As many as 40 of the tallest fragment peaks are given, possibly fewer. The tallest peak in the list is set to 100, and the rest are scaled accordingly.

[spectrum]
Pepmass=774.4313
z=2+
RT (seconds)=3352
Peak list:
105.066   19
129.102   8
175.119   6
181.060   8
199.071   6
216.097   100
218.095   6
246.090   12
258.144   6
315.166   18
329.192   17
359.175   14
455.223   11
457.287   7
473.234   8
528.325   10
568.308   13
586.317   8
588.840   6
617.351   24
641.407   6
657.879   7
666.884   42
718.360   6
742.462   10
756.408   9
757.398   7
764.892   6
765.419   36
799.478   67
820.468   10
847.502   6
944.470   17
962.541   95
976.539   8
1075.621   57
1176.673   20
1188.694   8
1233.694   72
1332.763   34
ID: SQVGTLYGTLAKGPR
Assignment confidence: firm, 99%
Next best: n/a
Elemental formula: C68H114N20O21 | Precursor mass error: +0.8 ppm | Bonds covered: 12 of 14 | Order taken from the database: S1-Q2, G13-P14
Fragment matches:
y1 175.119
b2-NH3 199.071
b2 216.097
internal-VGT 258.144
b3 315.166
y3 329.192
b5-H2O 455.223
y4 457.287
b5 473.234
y5 528.325
b6-H2O 568.308
b6 586.317
y11(2+) 588.840
y12(2+) 617.351
y6 641.407
y13-H2O(2+) 657.879
y13(2+) 666.884
y7 742.462
precursor-H2O(2+) 765.419
y8 799.478
y9 962.541
y10 1075.621
y11 1176.673
y12 1233.694
y13 1332.763

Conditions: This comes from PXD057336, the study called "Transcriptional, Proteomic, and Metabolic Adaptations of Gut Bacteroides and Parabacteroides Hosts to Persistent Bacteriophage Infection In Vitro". Proteins were subjected to digestion with trypsin. Instrument used: Orbitrap Exploris 480. Fragmentation used: HCD.